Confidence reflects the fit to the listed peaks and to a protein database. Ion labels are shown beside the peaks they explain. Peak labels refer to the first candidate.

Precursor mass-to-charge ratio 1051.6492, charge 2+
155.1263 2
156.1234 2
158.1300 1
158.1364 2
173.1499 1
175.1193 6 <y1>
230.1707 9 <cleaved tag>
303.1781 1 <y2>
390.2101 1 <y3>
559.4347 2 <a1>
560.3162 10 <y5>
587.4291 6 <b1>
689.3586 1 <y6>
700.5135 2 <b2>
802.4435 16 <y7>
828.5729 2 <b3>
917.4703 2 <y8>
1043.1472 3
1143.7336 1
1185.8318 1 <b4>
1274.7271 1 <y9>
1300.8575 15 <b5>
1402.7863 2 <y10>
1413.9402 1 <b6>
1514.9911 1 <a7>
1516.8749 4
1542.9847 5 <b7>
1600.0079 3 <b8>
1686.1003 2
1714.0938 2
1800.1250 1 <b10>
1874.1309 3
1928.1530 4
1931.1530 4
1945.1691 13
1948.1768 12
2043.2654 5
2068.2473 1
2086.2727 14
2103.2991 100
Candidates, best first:
  [+229.1629]-K[+229.1629]LQK[+229.1629]DLEGLSQR [confident]
Mods: a TMT 6/10/11-plex tag on the N-terminus, a TMT 6/10/11-plex tag on K1 and a TMT 6/10/11-plex tag on K4
Calculated mass: 2101.2828 Da
Explained intensity: 34%
Cleavages seen: 11 of 11
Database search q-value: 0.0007
Protein: Myosin-9 (MYH9, P35579)
Residues: 1389-1400
Organism: Homo sapiens
Residues whose order the peaks leave open: none

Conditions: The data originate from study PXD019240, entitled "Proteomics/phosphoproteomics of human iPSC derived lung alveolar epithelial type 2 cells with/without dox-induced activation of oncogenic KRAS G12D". Origin (species): Homo sapiens. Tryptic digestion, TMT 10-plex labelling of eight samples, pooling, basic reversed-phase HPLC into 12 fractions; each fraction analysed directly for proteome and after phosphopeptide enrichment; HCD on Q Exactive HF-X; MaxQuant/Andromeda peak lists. The sample: strain: iPSC line with NKX2-1 GFP and SFTPC tdTomato reporters; material: iPSC-derived alveolar epithelial type 2 cells; genotype: doxycycline-inducible KRAS G12D in AAVS1; extract: whole proteome; tmt mix: doxycycline vs vehicle. Digestion: trypsin. Acquisition instrument: Q Exactive HF-X. The peak lists were processed by MaxQuant, which moves fragments of known charge to their 1+ m/z.